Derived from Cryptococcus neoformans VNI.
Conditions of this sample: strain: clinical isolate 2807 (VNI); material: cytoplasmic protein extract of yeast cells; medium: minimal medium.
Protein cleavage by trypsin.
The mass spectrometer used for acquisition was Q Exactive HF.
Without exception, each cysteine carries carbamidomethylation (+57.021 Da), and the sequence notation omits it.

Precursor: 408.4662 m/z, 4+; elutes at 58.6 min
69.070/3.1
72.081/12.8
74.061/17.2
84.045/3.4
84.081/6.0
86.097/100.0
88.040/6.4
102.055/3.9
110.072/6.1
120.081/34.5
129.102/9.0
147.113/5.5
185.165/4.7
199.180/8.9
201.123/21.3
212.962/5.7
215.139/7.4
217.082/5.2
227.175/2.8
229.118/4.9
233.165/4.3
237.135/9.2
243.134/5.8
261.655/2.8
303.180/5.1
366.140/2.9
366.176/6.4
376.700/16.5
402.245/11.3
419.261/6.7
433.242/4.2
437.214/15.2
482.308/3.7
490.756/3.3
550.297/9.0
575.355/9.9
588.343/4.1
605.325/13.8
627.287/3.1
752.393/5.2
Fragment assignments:
* 72.081 = imm. V
* 74.061 = y1²⁺
* 84.045 = imm. E-H2O
* 84.081 = imm. K-NH3
* 86.097 = imm. L/I
* 88.040 = imm. D
* 102.055 = imm. E
* 110.072 = imm. H
* 120.081 = imm. F
* 129.102 = y1-H2O
* 147.113 = y1
* 201.123 = internal-DI-CO
* 215.139 = internal-LT
* 217.082 = internal-TD
* 229.118 = internal-DI
* 237.135 = b2
* 366.176 = b3
* 376.700 = y7²⁺
* 419.261 = y4
* 433.242 = y8²⁺
* 437.214 = b4
* 490.756 = y9²⁺
* 550.297 = b5
* 605.325 = y6
* 752.393 = y7
Hits:
- VHEALTDIFGESGKK [0.99]
Mods: none | Molecular formula: C72H115N19O24 | Calculated mass: 1629.8362 Da | Measured neutral mass: 1629.836 Da